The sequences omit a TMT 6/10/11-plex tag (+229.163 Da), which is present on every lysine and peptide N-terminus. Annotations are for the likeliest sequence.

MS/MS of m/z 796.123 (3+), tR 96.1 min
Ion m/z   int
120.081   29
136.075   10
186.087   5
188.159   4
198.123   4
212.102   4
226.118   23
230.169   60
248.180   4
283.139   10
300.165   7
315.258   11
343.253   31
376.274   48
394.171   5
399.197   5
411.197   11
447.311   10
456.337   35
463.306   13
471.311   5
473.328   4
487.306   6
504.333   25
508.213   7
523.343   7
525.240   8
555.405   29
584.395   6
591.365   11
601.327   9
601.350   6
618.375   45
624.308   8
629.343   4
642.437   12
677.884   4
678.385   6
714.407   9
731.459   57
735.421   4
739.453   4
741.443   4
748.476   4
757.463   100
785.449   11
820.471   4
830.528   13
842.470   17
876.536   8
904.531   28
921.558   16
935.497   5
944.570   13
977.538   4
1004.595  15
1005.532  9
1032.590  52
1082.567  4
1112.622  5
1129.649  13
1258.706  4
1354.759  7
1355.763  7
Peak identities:
376.27	y1 +K
504.33	y2 +Q
618.38	y3 +N
731.46	y4 +L
830.53	y5 +V
944.57	y6 +N
1354.76	y10
677.88	y10(2+)
343.25	b1 +I
456.34	b2 +I
555.41	b3 +V
642.44	b4 +S
757.46	b5 +D
904.53	b6 +F
1032.59	b7 +Q
1129.65	b8 +P
487.31	y2-NH3
601.35	y3-NH3
739.45	b5-H2O
1112.62	b8-NH3
315.26	a1
876.54	a6
1004.60	a7
186.09	internal-QG
198.12	internal-QP-CO
226.12	internal-QP
283.14	internal-PQG
399.20	internal-GQNV
411.20	internal-QPQG
525.24	internal-PQGQN
624.31	internal-PQGQNV
120.08	F immonium
230.17	cleaved tag
678.39	y10(2+) 13C
1355.76	y10 13C
What it could be:
  IIVSDFQPQGQNVLNQK (99%)
Cleavages seen: 14 of 16; From protein: Mediator of RNA polymerase II transcription subunit 10 (MED10, Q9GYU7); Species: Drosophila melanogaster; Precursor neutral mass: 2385.347 Da

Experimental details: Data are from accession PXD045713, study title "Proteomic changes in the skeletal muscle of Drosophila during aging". Sample source (organism): Drosophila melanogaster. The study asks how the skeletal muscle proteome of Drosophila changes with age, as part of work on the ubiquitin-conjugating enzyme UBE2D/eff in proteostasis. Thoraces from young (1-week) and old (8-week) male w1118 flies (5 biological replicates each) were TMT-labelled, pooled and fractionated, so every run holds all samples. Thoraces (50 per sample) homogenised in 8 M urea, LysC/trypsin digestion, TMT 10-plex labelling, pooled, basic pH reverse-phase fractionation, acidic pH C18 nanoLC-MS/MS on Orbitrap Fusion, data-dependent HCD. Recorded for this sample: run type: fraction series; strain: w1118; material: thorax (skeletal muscle), male; mixed conditions: age 1 week and 8 weeks; fraction: 4. Proteins were digested with trypsin. MS instrument: Orbitrap Fusion | fragmentation: HCD.